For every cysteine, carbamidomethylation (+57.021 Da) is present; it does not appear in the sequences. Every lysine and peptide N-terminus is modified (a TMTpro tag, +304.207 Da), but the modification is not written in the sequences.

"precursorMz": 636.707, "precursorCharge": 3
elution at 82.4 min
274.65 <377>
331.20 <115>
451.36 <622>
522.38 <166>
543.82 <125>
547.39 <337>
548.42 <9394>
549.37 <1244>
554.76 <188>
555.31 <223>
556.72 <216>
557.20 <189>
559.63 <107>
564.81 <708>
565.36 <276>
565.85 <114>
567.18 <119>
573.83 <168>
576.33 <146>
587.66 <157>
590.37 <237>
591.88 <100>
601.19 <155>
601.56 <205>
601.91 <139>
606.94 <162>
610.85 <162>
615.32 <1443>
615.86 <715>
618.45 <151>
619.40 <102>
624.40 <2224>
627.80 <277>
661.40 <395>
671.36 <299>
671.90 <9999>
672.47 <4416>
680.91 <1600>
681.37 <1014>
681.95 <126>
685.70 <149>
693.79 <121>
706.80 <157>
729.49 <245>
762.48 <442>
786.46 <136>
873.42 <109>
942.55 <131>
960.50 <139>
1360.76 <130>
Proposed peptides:
1) GVEPVSSWTLPK (prob. 99%)
Molecular formula: C76[13C]14H144N16[15N]4O24 | Theoretical neutral mass: 1907.1013 Da | Matched intensity: 71% | Bond coverage: 5 of 11 | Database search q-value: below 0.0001 | Residues whose order the peaks leave open: G1-E3, P4-W8
Annotation:
m/z 274.65: y2++
m/z 451.36: y1
m/z 548.42: y2
m/z 549.37: y2 iso1
m/z 564.81: b8-H2O++
m/z 590.37: b3
m/z 615.32: b9-H2O++
m/z 624.40: b9++
m/z 661.40: y3
m/z 671.90: b10-H2O++
m/z 680.91: b10++
m/z 729.49: b11++
m/z 762.48: y4
m/z 1360.76: b10

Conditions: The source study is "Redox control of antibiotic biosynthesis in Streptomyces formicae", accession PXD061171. Sample origin: Streptomyces formicae. Sample details: material: whole-cell biomass; medium: SFM agar; time: 5 days growth. Digestion: trypsin. Precursors were fragmented using CID; instrument: Orbitrap Eclipse. Fragment m/z values are accurate only to about 0.5.